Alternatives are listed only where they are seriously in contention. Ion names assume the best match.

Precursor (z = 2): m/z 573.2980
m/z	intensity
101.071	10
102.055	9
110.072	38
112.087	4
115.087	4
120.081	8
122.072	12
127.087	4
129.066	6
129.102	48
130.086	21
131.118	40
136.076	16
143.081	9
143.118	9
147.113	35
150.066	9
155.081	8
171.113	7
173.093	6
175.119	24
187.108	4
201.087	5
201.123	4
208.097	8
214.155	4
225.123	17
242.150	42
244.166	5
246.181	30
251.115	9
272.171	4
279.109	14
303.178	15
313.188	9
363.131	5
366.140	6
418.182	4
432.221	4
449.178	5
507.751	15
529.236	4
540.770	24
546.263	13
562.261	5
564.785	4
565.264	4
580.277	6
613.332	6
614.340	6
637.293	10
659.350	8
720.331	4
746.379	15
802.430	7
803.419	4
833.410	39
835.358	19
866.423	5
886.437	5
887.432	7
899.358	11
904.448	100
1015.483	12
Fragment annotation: 175.119 (y1) | 303.178 (y2) | 432.221 (y3) | 546.263 (y4) | 659.350 (y5) | 746.379 (y6) | 833.410 (y7) | 904.448 (y8) | 242.150 (b2) | 313.188 (b3) | 529.236 (y4-17) | 886.437 (y8-18) | 1015.483 (y9-17) | 507.751 (y9-18^2) | 225.123 (b2-17) | 214.155 (a2) | 564.785 (p-17^2) | 101.071 (imm. Q) | 102.055 (imm. E) | 112.087 (imm. R-17)
Putative IDs:
1) LQASSLNEQR	very high
Chemical formula: C46H80N16O18; Precursor error: -1.9 ppm; Intensity explained: 41%; Bond coverage: 8 of 9; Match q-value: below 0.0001; Protein: EG:BACR25B3.9 protein (Klp3A, Q9XZ29); Location: 883-892; Order taken from the database: L1-Q2

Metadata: The sample derives from Drosophila melanogaster. The sample was digested using trypsin. The mass spectrometer used was Q Exactive, with HCD as the fragmentation method.